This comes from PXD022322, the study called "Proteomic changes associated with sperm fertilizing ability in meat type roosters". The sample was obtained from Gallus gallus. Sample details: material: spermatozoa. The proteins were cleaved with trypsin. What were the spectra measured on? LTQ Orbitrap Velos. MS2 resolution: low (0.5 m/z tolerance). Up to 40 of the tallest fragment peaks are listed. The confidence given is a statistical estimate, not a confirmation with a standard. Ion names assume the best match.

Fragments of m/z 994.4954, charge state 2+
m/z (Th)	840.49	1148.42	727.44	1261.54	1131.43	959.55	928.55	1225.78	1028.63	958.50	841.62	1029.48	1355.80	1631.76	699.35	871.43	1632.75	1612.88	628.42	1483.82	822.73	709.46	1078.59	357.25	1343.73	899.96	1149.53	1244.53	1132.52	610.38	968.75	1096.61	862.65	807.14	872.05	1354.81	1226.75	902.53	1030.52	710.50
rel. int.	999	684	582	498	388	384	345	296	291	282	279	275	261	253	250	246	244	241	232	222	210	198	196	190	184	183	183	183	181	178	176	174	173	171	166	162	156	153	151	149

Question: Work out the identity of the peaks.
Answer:
1148.42	y10
1261.54	y11
1631.76	y15
357.25	b3
628.42	b6
727.44	b7
840.49	b8
968.75	b9
1096.61	b10
1225.78	b11
1354.81	b12
1483.82	b13
1612.88	b14
807.14	b14 2+
871.43	b15 2+
899.96	b16 2+
928.55	b17 2+
1131.43	y10-NH3
1244.53	y11-NH3
610.38	b6-H2O
709.46	b7-H2O
1078.59	b10-H2O
841.62	b8 isotope
1132.52	y10-NH3 isotope
1149.53	y10 isotope
1226.75	b11 isotope
1632.75	y15 isotope

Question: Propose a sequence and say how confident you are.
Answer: KLDGTLVIKQEEEEEGGN
Match probability: 0.99
Lower-ranked matches: nothing close

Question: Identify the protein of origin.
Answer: Dynein axonemal light chain 1 (DNAL1, A0A8V0ZG63), residues 177 to 194.

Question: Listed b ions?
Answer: b3, b6, b7, b8, b9, b10, b11, b12, b13, b14, b15, b16 and b17.

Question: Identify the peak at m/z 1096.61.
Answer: Ion: b10. m/z: 1096.61. Corresponds to the first 10 residues (KLDGTLVIKQ), charge 1+.

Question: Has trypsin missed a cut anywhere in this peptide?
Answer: The peptide has 2, after K1 and K9.